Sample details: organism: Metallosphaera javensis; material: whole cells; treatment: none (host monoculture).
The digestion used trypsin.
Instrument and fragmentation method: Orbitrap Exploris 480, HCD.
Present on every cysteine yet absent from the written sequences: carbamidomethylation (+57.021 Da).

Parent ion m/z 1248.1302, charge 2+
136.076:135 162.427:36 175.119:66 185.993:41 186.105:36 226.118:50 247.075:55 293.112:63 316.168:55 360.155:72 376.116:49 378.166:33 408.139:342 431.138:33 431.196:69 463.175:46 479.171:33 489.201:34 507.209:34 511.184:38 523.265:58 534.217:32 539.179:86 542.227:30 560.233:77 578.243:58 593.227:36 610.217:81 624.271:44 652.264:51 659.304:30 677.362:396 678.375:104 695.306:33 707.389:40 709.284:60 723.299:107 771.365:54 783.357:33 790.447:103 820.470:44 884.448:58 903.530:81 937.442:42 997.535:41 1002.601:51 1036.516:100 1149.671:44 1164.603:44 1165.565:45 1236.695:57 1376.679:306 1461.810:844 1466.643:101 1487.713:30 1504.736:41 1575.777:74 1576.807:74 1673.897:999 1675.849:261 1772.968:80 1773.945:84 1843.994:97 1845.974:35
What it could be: {"YEDMIAVPDPQSFVIIPYLER": 0.99}
Mods: none
Elemental formula: C116H175N25O34S
Theoretical neutral mass: 2494.2454 Da
Explained intensity: 62%
Bond coverage: 14 of 20
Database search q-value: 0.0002
Measured neutral mass: 2494.246 Da
Peak labels:
136.076 135 imm(Y)
162.427 36 ?
175.119 66 y1
185.993 41 ?
186.105 36 ?
226.118 50 internal-PQ
247.075 55 internal-DM
293.112 63 b2
316.168 55 internal-MIA
360.155 72 ?
376.116 49 internal-EDM
378.166 33 ?
408.139 342 b3
431.138 33 ?
431.196 69 internal-DMIA
463.175 46 ?
479.171 33 ?
489.201 34 internal-EDMI
507.209 34 ?
511.184 38 a4
523.265 58 ?
534.217 32 ?
539.179 86 b4
542.227 30 ?
560.233 77 ?
578.243 58 ?
593.227 36 ?
610.217 81 ?
624.271 44 a5
652.264 51 b5
659.304 30 ?
677.362 396 y5
678.375 104 ?
695.306 33 a6
707.389 40 ?
709.284 60 ?
723.299 107 b6
771.365 54 ?
783.357 33 ?
790.447 103 y6
820.470 44 ?
884.448 58 ?
903.530 81 y7
937.442 42 ?
997.535 41 ?
1002.601 51 y8
1036.516 100 ?
1149.671 44 y9
1164.603 44 ?
1165.565 45 ?
1236.695 57 y10
1376.679 306 ?
1461.810 844 y12
1466.643 101 ?
1487.713 30 ?
1504.736 41 ?
1575.777 74 ?
1576.807 74 ?
1673.897 999 y14
1675.849 261 ?
1772.968 80 y15
1773.945 84 ?
1843.994 97 y16
1845.974 35 ?